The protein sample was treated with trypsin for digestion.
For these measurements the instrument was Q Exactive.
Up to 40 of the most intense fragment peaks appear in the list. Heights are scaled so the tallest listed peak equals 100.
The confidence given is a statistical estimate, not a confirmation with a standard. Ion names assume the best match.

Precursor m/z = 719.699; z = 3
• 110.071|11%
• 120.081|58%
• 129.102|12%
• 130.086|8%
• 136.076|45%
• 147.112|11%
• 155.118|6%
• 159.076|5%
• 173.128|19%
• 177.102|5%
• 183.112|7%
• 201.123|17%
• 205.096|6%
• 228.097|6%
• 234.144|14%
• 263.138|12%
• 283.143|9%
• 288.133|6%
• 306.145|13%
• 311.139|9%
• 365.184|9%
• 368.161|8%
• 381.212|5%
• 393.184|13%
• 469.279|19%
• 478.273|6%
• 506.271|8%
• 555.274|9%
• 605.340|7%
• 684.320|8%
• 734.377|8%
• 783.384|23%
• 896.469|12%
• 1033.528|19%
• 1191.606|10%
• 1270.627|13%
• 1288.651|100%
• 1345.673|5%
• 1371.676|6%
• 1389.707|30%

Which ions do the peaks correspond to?
147.112 -> y1, 234.144 -> y2, 381.212 -> y3, 555.274 -> y5, 684.320 -> y6, 783.384 -> y7, 896.469 -> y8, 1033.528 -> y9, 1191.606 -> y11, 1288.651 -> y12, 1389.707 -> y13, 201.123 -> b2, 129.102 -> y1-H2O, 130.086 -> y1-NH3, 1371.676 -> y13-H2O, 183.112 -> b2-H2O, 173.128 -> a2, 159.076 -> internal TG, 177.102 -> internal GF-CO, 205.096 -> internal GF, 263.138 -> internal YV, 283.143 -> internal FY-CO, 288.133 -> internal TGF-H2O, 306.145 -> internal TGF, 311.139 -> internal FY, 368.161 -> internal GFY, 506.271 -> internal PGTHI, 605.340 -> internal PGTHIV, 110.071 -> imm(H), 120.081 -> imm(F), 136.076 -> imm(Y)

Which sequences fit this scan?
* LSTGFYVTPGTHIVESSFSK (0.99)

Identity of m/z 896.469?
Peak m/z 896.469 -> y8: the last 8 residues (IVESSFSK), charge 1+.